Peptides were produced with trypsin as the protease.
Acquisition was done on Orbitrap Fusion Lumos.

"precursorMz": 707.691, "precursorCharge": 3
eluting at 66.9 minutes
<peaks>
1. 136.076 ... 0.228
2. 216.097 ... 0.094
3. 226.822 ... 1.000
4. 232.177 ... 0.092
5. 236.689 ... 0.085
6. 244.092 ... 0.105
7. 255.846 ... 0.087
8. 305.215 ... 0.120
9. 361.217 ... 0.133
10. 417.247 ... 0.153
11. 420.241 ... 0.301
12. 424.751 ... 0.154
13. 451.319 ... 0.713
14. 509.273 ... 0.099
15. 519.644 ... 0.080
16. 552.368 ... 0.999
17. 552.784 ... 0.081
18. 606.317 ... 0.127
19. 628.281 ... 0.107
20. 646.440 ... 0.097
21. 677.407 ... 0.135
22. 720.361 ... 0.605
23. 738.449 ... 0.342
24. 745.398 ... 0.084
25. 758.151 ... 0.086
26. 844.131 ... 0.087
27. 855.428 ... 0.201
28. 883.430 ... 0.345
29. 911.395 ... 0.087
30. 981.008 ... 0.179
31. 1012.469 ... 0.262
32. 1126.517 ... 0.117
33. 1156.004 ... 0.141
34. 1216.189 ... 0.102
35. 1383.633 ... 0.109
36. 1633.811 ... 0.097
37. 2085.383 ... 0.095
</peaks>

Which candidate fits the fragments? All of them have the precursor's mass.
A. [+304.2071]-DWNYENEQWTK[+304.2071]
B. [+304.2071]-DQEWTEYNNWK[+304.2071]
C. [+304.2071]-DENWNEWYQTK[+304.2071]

Candidate A, [+304.2071]-DWNYENEQWTK[+304.2071].

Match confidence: 0.99
Matched peaks:
136.08	imm Y
216.10	EN-CO internal
244.09	EN internal
305.22	tag ion
361.22	y3-NH3^2
420.24	b1
424.75	y4-H2O^2
451.32	y1
552.37	y2
606.32	b2
720.36	b3
738.45	y3
855.43	a4
883.43	b4
1012.47	b5
1126.52	b6
1383.63	b8